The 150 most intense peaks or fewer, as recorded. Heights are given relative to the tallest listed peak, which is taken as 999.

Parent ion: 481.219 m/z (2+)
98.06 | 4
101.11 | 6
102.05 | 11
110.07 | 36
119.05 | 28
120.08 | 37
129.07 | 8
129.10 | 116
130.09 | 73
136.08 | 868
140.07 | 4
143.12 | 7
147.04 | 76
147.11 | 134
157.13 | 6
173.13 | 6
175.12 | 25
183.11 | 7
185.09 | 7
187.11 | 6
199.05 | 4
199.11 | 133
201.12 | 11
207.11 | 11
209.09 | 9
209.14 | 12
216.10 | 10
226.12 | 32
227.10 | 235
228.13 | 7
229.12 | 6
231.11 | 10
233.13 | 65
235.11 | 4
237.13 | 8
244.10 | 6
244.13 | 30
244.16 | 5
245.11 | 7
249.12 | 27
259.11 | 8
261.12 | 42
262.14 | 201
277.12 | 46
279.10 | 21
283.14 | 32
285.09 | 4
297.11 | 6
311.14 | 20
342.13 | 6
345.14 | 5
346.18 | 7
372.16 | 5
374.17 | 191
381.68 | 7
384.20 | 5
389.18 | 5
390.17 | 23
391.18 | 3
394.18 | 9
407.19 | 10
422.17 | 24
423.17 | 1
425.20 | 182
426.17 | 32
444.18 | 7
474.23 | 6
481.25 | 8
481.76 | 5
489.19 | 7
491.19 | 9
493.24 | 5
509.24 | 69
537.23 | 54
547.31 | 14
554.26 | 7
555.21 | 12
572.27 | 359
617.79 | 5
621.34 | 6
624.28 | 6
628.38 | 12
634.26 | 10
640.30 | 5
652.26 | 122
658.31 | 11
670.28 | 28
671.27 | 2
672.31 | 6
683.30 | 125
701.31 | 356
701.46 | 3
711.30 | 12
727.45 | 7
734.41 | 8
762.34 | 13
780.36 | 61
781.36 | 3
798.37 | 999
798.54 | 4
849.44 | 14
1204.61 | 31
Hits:
1) YPEFYDK (0.99)
Modifications: none
Calculated mass: 960.4229 Da
Intensity explained: 87%
Bond coverage: 6 of 6
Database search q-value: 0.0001
Protein match: PPIase cyclophilin-type domain-containing protein (g.29713, A0A1B6EKL9)
Protein positions: 142-148
Residues the ladder does not order: none
What each peak is: y1 = 147.11, y2 = 262.14, y3 = 425.20, y4 = 572.27, y5 = 701.31, y6 = 798.37, b2 = 261.12, b3 = 390.17, b4 = 537.23, y1-18 = 129.10, y1-17 = 130.09, y2-18 = 244.13, y2-17 = 245.11, y3-18 = 407.19, y4-18 = 554.26, y5-18 = 683.30, y6-18 = 780.36, b3-18 = 372.16, a2 = 233.13, a4 = 509.24, int(PE-28) = 199.11, int(PE-18) = 209.09, int(PE) = 227.10, int(EF-28) = 249.12, int(EF) = 277.12, int(YD) = 279.10, int(FY-28) = 283.14, int(FY) = 311.14, int(PEF) = 374.17, int(FYD) = 426.17, int(EFYD) = 555.21, int(PEFYD) = 652.26, imm(K) = 101.11, imm(E) = 102.05, imm(F) = 120.08, imm(Y) = 136.08, y6-18 iso1 = 781.36

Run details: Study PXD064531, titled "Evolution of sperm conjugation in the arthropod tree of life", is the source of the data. Protease: trypsin. Note that the instrument was Orbitrap Fusion Lumos.